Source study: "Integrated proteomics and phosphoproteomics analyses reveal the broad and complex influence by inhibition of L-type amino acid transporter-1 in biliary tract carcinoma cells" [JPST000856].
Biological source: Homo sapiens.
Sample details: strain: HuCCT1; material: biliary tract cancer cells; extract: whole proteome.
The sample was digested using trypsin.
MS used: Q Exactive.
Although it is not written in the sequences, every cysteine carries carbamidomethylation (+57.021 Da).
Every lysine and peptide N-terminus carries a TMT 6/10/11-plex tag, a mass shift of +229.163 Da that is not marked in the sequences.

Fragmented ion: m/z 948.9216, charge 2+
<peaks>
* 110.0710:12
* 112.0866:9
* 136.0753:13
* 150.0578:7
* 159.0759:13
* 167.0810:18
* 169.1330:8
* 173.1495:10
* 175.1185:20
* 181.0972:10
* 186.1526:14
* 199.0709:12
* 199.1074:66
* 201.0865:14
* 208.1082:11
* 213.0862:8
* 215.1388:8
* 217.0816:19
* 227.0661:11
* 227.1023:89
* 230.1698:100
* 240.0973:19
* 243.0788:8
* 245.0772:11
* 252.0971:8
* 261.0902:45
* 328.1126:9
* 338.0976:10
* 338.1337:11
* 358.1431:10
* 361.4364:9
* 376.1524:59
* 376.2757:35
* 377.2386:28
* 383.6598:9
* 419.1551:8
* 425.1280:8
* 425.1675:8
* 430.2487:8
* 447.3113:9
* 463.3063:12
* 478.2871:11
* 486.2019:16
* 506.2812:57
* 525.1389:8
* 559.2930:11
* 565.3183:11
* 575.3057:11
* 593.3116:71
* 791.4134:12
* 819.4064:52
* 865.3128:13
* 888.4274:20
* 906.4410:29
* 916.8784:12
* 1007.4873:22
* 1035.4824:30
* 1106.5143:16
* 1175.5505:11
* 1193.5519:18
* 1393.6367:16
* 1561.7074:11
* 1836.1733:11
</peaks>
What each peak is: [(150.06, "y1"), (159.08, "internal AS"), (199.07, "internal ES-H2O"), (199.11, "internal PE-CO"), (201.09, "internal Q(deam)A"), (217.08, "internal ES"), (227.10, "internal PE"), (230.17, "cleaved tag"), (261.09, "y2-H2O"), (358.14, "y3-H2O"), (376.15, "y3"), (377.24, "b1"), (478.29, "a2"), (486.20, "y4-H2O"), (506.28, "b2"), (565.32, "a3"), (575.31, "b3-H2O"), (593.31, "b3"), (791.41, "a5"), (819.41, "b5"), (888.43, "b6-H2O"), (906.44, "b6"), (1007.49, "a7"), (1035.48, "b7"), (1106.51, "b8"), (1175.55, "b9-H2O"), (1193.55, "b9"), (1393.64, "b11")]
Peptide call: FESPESQ(deam)ASAEQPEM - 99%
Mods: deamidation on Q7; Molecular formula: C77[13C]4H122N17[15N]O32S; Precursor error: -0.6 ppm; Intensity explained: 68%; Bonds covered: 11 of 14; Protein: Vacuolar protein sorting-associated protein 26A (VPS26A, O75436); Species: Homo sapiens; Precursor neutral mass: 1895.829 Da; Order not shown by the fragments: P4-E5, A10-E11, P13-E14